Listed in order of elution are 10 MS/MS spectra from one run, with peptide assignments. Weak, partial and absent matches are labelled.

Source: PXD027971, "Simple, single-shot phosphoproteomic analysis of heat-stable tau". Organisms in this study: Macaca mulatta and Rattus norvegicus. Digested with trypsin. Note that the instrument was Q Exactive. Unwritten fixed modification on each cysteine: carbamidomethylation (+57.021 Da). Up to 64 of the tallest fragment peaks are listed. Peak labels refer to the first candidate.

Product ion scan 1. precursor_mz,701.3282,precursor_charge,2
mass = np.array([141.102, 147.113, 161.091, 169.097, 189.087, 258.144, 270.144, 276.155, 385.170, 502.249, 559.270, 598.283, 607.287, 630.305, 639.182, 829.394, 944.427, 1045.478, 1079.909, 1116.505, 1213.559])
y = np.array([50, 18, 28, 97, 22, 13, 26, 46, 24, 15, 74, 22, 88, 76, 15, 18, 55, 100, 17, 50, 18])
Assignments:
ion	m/z
PA-CO internal	141.102
y1	147.113
a2	161.091
PA internal	169.097
b2	189.087
a3	258.144
PAT internal	270.144
y2	276.155
PATN(+0.98) internal	385.170
y4	502.249
y5	559.270
y12-H2O++	598.283
y12++	607.287
y6	630.305
y8	829.394
y9	944.427
y10	1045.478
y11	1116.505
y12	1213.559
Candidates:
1. TSPATN(+0.98)QAAGPEEK | 95%
PTMs: deamidation on N6 | Calculated mass: 1400.6420 Da | Precursor error: -0.1 ppm | Explained intensity: 96% | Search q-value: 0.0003 | Neutral mass: 1400.642 Da | Residues the ladder does not order: T1-S2, Q7-A8, P11-E12

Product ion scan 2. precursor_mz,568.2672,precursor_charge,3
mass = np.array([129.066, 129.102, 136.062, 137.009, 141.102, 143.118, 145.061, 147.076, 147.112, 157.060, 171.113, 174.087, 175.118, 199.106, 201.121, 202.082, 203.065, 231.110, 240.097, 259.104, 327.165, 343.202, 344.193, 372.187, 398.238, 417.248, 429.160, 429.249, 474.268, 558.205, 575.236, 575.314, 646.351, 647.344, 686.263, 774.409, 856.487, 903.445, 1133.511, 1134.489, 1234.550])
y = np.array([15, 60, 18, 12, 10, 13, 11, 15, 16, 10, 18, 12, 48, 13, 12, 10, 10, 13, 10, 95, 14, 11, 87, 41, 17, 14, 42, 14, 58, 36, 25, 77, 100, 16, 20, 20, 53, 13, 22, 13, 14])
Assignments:
ion	m/z
GI-CO internal	143.118
b2	145.061
GI internal	171.113
a3	174.087
y1	175.118
PT internal	199.106
b3	202.082
a4	231.110
b4	259.104
a5	344.193
b5	372.187
y3	417.248
PTDD internal	429.160
y4	474.268
PTDDE internal	558.205
y5	575.314
y6	646.351
PTDDEQ internal	686.263
y7	774.409
y8	903.445
y10	1133.511
y11	1234.550
Candidates:
1. SGGGIPTDDEQATGLER | 99%
PTMs: none | Calculated mass: 1701.7806 Da | Precursor error: -0.5 ppm | Explained intensity: 69% | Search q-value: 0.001 | Neutral mass: 1701.780 Da | Residues the ladder does not order: S1-G2, L15-E16

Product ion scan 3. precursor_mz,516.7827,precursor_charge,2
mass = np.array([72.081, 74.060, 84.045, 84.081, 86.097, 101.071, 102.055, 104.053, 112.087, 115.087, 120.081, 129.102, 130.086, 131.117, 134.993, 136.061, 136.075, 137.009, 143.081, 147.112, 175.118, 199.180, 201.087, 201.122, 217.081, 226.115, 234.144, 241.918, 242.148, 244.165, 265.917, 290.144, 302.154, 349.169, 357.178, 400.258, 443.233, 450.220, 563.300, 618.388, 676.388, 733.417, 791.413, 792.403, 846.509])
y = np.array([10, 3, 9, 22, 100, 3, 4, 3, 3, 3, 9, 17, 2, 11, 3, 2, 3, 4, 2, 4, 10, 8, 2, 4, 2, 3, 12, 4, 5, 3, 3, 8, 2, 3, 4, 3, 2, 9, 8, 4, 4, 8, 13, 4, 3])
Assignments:
ion	m/z
immonium T	74.060
immonium Q-NH3	84.045
immonium K-NH3	84.081
immonium L/I	86.097
immonium Q	101.071
y1-H2O	129.102
y1-NH3	130.086
y1	147.112
TN(+0.98) internal	217.081
y2	234.144
b2	242.148
y3	349.169
b3	357.178
y4	450.220
y5	563.300
y6	676.388
y7	791.413
Candidates:
1. LQDILTN(+0.98)SK | 99%
PTMs: deamidation on N7 | Calculated mass: 1031.5499 Da | Precursor error: +0.9 ppm | Explained intensity: 63% | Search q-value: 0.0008 | Neutral mass: 1031.551 Da | Residues the ladder does not order: L1-Q2

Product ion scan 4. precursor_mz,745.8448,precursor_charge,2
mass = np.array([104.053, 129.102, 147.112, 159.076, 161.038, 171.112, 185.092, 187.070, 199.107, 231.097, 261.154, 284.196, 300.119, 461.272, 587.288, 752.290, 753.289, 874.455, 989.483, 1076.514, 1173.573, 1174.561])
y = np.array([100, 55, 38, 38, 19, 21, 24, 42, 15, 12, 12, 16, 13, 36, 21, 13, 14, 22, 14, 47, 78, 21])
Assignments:
ion	m/z
immonium M	104.053
y1-H2O	129.102
y1	147.112
a2	159.076
PS internal	185.092
b2	187.070
y2	261.154
PSD internal	300.119
y4	461.272
y11++	587.288
y8	874.455
y9	989.483
y10	1076.514
y11	1173.573
Candidates:
1. DAMPSDANLN(+0.98)SINK | 70%
2. DAMPSDAN(+0.98)LNSINK | 25%
Too few site-determining ions to place the modification firmly.
Neutral mass: 1489.675 Da

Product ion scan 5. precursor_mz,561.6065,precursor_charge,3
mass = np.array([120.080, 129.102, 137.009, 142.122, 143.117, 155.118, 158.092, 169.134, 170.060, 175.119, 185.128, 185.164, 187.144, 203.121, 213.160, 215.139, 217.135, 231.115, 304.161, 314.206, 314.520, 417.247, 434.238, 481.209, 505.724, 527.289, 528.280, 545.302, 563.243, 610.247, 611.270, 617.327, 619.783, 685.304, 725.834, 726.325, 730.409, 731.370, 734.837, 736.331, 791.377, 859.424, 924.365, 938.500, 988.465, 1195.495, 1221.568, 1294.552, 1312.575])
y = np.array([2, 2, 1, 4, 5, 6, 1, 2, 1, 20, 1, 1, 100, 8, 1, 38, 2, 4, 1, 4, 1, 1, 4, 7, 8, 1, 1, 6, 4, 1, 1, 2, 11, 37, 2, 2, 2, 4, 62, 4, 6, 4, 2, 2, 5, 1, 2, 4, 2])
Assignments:
ion	m/z
y1-NH3	158.092
y1	175.119
LV-CO internal	185.164
a2	187.144
VM-CO internal	203.121
LV internal	213.160
b2	215.139
VM internal	231.115
y2	304.161
b3	314.206
y3	417.247
y8++	505.724
y4-H2O	527.289
y4-NH3	528.280
y4	545.302
y9++	563.243
y10-NH3++	611.270
y10++	619.783
y11++	685.304
y12-H2O++	725.834
y12-NH3++	726.325
y6	731.370
y12++	734.837
y13++	791.377
y7	859.424
Candidates:
1. TLVMLDEQGEQLER plus a sodium ion in place of a proton (+21.982 Da), site not determined | 90%
Neutral mass: 1681.798 Da

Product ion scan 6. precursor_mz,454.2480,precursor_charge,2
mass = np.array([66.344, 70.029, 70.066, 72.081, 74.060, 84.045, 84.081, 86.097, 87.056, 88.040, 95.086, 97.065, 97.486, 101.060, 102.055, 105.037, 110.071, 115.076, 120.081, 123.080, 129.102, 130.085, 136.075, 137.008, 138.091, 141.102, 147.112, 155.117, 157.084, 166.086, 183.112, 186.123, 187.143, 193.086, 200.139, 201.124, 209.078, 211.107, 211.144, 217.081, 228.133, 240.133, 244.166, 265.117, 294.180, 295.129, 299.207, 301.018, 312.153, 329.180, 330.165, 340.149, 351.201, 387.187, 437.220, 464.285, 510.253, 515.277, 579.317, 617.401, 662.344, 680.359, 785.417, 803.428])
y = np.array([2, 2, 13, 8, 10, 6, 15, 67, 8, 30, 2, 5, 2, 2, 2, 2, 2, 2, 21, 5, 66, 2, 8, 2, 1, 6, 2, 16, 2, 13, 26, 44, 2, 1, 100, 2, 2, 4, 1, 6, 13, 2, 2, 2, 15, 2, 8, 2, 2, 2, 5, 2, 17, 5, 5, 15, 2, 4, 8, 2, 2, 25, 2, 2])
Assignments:
ion	m/z
immonium T	74.060
immonium K-NH3	84.081
immonium L/I	86.097
a1	87.056
immonium D	88.040
immonium F	120.081
y1	166.086
GK internal	186.123
a2	200.139
b2-NH3	211.107
TD internal	217.081
b2	228.133
y2	294.180
LGK internal	299.207
b3-NH3	312.153
b3	329.180
LTD internal	330.165
y3	351.201
TDLG internal	387.187
y4	464.285
y5	579.317
y6-H2O	662.344
y6	680.359
Candidates:
1. NLTDLGKF | 99%
PTMs: none | Calculated mass: 906.4811 Da | Precursor error: +0.4 ppm | Explained intensity: 66% | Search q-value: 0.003 | Neutral mass: 906.481 Da | Residues the ladder does not order: N1-L2

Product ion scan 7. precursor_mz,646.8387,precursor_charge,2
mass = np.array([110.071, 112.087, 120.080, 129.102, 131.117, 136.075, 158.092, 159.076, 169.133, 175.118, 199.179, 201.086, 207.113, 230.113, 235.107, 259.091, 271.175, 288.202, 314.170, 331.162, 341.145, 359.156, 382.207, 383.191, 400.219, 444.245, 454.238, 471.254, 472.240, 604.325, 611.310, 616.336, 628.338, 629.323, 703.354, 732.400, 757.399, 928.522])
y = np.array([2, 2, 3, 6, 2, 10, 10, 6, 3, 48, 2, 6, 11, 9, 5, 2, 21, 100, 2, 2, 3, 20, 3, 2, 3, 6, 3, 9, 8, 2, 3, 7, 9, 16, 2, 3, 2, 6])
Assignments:
ion	m/z
immonium R-NH3	112.087
immonium Y	136.075
y1-NH3	158.092
b2	159.076
y1	175.118
YA-CO internal	207.113
b3	230.113
YA internal	235.107
y2-NH3	271.175
y2	288.202
b5-H2O	382.207
b5	400.219
Candidates:
1. ASAVAPTYAGDLR with an M+1 precursor | 25%
Neutral mass: 1291.663 Da (M+1 peak)

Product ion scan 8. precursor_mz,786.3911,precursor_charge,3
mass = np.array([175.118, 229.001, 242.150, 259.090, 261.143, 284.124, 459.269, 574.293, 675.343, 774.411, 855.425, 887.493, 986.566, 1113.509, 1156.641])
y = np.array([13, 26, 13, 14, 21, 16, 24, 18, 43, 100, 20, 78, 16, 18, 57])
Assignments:
ion	m/z
y1	175.118
GAL internal	242.150
EE internal	259.090
y4	459.269
y5	574.293
y6	675.343
y7	774.411
b9	855.425
y8	887.493
y9	986.566
b11	1113.509
Candidates:
1. KGQGALN(+0.98)GQEEEEVIVTDVGQR | 80%
Neutral mass: 2356.151 Da

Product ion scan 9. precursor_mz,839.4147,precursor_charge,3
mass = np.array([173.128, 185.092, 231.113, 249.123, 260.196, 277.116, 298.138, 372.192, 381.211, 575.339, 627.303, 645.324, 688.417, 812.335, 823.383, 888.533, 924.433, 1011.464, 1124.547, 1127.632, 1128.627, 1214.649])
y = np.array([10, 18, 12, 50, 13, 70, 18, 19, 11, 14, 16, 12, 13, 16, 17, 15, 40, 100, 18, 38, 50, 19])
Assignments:
ion	m/z
PS internal	185.092
a2	249.123
y2	260.196
b2	277.116
b3-H2O	372.192
b6-H2O	645.324
y7	823.383
y8	924.433
y9	1011.464
y10	1124.547
Candidates:
1. EFIATTPSITTETISTTMEN(+0.98)SLK | 80%
Neutral mass: 2515.222 Da

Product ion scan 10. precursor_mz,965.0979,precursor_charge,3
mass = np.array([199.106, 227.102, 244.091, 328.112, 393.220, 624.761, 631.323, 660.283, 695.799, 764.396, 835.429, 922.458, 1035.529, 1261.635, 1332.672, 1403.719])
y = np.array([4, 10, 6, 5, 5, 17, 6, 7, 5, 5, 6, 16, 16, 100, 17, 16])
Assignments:
ion	m/z
PE-CO internal	199.106
PE internal	227.102
GEG internal	244.091
y3	393.220
b12-H3PO4++	624.761
y11++	631.323
b13-H3PO4++	660.283
b14-H3PO4++	695.799
y6	764.396
y7	835.429
y8	922.458
y9	1035.529
y11	1261.635
y12	1332.672
y13	1403.719
Candidates:
1. RLS(+79.97)LES(+79.97)EGAGEGAAAAPELSALEEAFR with an M+2 precursor | 90%
PTMs: phosphorylation on S3 and phosphorylation on S6 | Calculated mass: 2890.2787 Da | Explained intensity: 98% | Neutral mass: 2892.272 Da (M+2 peak) | Residues the ladder does not order: R1-A14, P17-E18, L22-E24, A25-R27